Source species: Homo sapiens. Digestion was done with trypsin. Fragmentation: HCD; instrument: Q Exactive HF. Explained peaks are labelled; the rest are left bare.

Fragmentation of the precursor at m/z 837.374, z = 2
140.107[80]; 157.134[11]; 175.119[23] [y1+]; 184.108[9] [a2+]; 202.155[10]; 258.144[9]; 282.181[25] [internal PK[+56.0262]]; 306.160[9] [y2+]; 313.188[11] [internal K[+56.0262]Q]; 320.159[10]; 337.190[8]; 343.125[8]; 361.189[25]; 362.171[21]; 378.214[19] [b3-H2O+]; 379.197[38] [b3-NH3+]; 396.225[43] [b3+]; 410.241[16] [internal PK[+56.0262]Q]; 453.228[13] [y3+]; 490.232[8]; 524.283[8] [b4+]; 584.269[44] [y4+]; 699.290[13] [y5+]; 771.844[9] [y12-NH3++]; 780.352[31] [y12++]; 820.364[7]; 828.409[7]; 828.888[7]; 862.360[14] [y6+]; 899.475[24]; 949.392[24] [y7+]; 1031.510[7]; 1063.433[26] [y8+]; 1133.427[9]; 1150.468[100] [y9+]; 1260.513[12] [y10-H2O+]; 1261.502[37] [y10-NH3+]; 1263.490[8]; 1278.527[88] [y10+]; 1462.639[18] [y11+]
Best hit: NPK[+56.0262]QSNSYDMFMR
Posterior probability: 90%
Modifications: propionylation on K3; Chemical formula: C71H108N20O23S2; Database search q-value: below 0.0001; Source protein: Aspartate--tRNA ligase, cytoplasmic (DARS1, P14868); Location: 409-421; Organism: Homo sapiens; Precursor neutral mass: 1672.733 Da; Order not fixed by the main ion series: none